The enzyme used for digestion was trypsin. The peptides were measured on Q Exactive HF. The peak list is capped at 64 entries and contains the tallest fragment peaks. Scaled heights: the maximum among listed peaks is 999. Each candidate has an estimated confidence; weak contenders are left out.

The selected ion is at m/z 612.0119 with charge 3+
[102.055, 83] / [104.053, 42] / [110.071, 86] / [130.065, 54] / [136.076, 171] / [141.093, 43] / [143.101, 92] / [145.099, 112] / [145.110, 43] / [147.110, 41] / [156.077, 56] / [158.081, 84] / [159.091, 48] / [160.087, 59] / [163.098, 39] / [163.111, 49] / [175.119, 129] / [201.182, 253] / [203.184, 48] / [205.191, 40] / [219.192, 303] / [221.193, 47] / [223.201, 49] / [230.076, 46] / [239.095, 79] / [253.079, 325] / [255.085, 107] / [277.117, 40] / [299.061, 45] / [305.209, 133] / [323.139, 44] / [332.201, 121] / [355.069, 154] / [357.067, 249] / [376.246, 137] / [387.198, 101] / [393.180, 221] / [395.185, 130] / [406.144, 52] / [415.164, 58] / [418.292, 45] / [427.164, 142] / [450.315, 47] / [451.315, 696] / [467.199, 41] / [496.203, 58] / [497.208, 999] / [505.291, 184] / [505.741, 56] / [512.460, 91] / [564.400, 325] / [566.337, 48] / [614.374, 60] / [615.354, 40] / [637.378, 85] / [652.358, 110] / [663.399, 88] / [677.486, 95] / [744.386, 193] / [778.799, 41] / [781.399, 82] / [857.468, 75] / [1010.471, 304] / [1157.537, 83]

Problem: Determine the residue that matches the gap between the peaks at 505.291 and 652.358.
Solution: Gap: 147.067 | Match: phenylalanine (F) | Residue mass: 147.068

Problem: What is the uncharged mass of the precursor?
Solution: In daltons, 1833.014, from (m/z − 1.00728) × 3.

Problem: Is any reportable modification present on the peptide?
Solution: Yes. Modification entry: an iTRAQ 8-plex tag on the N-terminus and an iTRAQ 8-plex tag on K10.

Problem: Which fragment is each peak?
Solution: 102.06 is Imm-E, 305.21 is cleaved tag, 376.25 is b1, 451.32 is y1, 505.29 is b2, 564.40 is y2, 652.36 is b3, 677.49 is y3, 781.40 is b4, 1010.47 is b6, 1157.54 is b7

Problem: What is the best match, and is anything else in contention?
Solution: [+304.2054]-AEFENDFLLK[+304.2054]
Match probability: 0.99